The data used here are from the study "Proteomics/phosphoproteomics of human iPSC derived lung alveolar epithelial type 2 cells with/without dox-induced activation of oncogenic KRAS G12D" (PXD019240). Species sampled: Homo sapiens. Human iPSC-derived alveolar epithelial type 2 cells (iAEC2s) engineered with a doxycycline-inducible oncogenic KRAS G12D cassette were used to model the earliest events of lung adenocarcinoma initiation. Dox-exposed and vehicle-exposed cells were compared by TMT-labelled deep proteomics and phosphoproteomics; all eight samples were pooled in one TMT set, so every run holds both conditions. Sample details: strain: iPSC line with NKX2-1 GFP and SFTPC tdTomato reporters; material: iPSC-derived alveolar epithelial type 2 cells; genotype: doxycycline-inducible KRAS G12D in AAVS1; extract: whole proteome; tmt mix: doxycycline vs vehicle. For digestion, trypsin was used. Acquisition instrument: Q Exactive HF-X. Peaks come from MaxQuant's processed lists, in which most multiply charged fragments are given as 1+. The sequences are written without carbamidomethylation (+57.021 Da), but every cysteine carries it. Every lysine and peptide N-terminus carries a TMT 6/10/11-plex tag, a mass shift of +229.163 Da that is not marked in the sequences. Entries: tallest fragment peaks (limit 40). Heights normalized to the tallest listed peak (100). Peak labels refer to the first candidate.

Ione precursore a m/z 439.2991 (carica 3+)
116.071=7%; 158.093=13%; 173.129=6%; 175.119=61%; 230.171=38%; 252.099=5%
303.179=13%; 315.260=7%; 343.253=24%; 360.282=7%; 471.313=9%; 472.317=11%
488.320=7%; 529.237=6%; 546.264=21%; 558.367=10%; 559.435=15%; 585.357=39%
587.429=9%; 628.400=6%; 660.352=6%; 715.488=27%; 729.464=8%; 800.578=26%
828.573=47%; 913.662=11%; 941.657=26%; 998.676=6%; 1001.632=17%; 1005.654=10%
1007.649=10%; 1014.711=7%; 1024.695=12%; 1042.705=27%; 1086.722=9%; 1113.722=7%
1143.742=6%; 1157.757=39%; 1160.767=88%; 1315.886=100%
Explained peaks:
175.12 y1 +R
488.32 y4 +ITV
729.46 y6 +QL
587.43 b1 +K
715.49 b2 +Q
828.57 b3 +L
941.66 b4 +I
1042.71 b5 +T
158.09 y1-17
1024.70 b5-18
559.44 a1
800.58 a3
913.66 a4
1014.71 a5
1315.89 p
230.17 tag ion
Candidate sequences: {"KQLITVR": "high"}
PTMs: only the fixed ones; Chemical formula: C54[13C]8H112N14[15N]2O14; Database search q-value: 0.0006; Source protein: Supervillin (SVIL, O95425); Protein's organism: Homo sapiens; Order not fixed by the main ion series: none